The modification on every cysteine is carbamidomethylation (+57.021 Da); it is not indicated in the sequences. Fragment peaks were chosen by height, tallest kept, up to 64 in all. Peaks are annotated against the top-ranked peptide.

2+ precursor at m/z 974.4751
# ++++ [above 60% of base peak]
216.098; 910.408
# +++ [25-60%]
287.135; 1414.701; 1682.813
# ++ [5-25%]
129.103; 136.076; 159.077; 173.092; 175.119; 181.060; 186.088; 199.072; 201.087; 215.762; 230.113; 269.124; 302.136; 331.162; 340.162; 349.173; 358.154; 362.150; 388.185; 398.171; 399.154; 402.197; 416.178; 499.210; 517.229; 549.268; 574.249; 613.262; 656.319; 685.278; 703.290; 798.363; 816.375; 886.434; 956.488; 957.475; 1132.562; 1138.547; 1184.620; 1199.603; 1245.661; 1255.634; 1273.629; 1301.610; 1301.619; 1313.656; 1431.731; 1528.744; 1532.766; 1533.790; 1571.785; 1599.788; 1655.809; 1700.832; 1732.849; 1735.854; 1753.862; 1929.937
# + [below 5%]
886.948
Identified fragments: 216.098 -> b2, 287.135 -> b3, 1414.701 -> b13, 1682.813 -> b16-H2O, 416.178 -> b4, 1528.744 -> b14, 1599.788 -> b15, 230.113 -> y3-H2O, 1753.862 -> b17-H2O, 886.434 -> b17²⁺, 1700.832 -> b16, 1301.610 -> b12, 703.290 -> b7, 269.124 -> b3-H2O, 1138.547 -> b11, 816.375 -> b8, 499.210 -> b5-H2O, 173.092 -> internal AT, 199.072 -> b2-NH3, 201.087 -> internal AE, 1732.849 -> y17, 1571.785 -> a15, 159.077 -> y2-H2O, 358.154 -> internal GHY, 685.278 -> b7-H2O, 302.136 -> internal AET, 1431.731 -> y14, 402.197 -> y5-H2O, 574.249 -> b6, 1532.766 -> y15, 349.173 -> y4, 399.154 -> b4-NH3, 331.162 -> y4-H2O, 136.076 -> Y immonium, 517.229 -> b5, 388.185 -> a4, 1245.661 -> y12, 798.363 -> b8-H2O, 186.088 -> internal NA, 398.171 -> b4-H2O
Leading candidate: SQAETGEIKGHYLNATAGT, very strong
Elemental formula: C82H130N24O31
Calculated monoisotopic mass: 1946.9334 Da
Mass error: +1.2 ppm
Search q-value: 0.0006
Measured neutral mass: 1946.936 Da
Specificity: one end was not made by the enzyme

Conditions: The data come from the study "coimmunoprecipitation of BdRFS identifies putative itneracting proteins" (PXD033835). Sample from Brachypodium distachyon. The peptides result from digestion with trypsin. The data come from Q Exactive HF. Peaks come from MaxQuant's processed lists, in which most multiply charged fragments are given as 1+.